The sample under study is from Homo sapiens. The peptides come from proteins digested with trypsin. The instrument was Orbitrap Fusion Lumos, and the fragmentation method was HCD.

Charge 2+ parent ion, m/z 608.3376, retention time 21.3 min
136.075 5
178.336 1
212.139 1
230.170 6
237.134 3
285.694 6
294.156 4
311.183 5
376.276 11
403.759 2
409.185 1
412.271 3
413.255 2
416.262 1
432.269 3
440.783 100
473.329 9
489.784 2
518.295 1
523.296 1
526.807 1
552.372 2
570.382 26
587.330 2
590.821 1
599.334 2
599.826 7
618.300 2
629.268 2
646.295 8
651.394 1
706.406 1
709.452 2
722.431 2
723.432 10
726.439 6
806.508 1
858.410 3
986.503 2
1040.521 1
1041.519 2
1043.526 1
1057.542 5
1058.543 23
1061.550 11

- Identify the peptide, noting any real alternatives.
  {"YGDGPRPPK(+229.16)": "very strong"}

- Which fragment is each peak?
  136.075	immonium Y
230.170	tag ion
311.183	internal-GPR
376.276	y1
403.759	y5-NH3++
412.271	y5++
432.269	y6-NH3++
440.783	y6++
473.329	y2
489.784	y7-NH3++
518.295	y8-NH3++
526.807	y8++
552.372	y3-H2O
570.382	y3
599.334	parent-H2O++
599.826	parent-NH3++
618.300	a6
629.268	b6-NH3
646.295	b6
709.452	y4-NH3
806.508	y5-NH3

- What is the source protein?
  ATP-dependent RNA helicase A (DHX9, Q08211), residues 1155 to 1163.